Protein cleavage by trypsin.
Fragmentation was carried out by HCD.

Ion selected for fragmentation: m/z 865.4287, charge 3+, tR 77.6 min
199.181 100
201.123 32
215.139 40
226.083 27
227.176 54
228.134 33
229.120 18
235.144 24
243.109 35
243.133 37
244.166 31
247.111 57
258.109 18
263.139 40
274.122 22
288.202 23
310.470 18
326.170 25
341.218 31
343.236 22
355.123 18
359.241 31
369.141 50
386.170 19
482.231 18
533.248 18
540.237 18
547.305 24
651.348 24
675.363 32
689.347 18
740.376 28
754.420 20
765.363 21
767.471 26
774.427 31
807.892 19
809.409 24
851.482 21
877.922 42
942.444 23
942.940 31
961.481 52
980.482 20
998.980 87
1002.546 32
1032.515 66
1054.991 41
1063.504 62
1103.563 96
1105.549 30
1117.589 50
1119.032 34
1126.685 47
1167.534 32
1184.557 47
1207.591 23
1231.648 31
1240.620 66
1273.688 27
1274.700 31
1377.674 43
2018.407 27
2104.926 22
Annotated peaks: 288.20 is y2, 359.24 is y3, 651.35 is y5, 961.48 is y7, 1032.52 is y8, 1103.56 is y9, 1240.62 is y10, 1377.67 is y11, 689.35 is y11++, 877.92 is y14++, 942.44 is y15++, 998.98 is y16++, 1063.50 is y17++, 1184.56 is y19++, 227.18 is b2, 341.22 is b3, 1054.99 is y17-NH3++, 1119.03 is y18-NH3++, 199.18 is a2, 215.14 is int. EL-CO, 228.13 is int. LN, 243.11 is int. NQ, 243.13 is int. EL, 258.11 is int. QE, 942.94 is y15++ isotope
Call: LLNQELEFETHHAAYFYEAIR (confidence 99%)
PTMs: none
Molecular formula: C120H172N30O35
Monoisotopic mass: 2593.2601 Da
Error: +1.6 ppm
Measured neutral mass: 2593.264 Da
Likely interfering peptide: LQVEHPITEC[Carbamidomethyl]ITGIDIVQQMLR/3 at m/z 865.13, with 547.31 is y4, 675.36 is y5, 774.43 is y6, 1002.55 is y8, 1273.69 is y11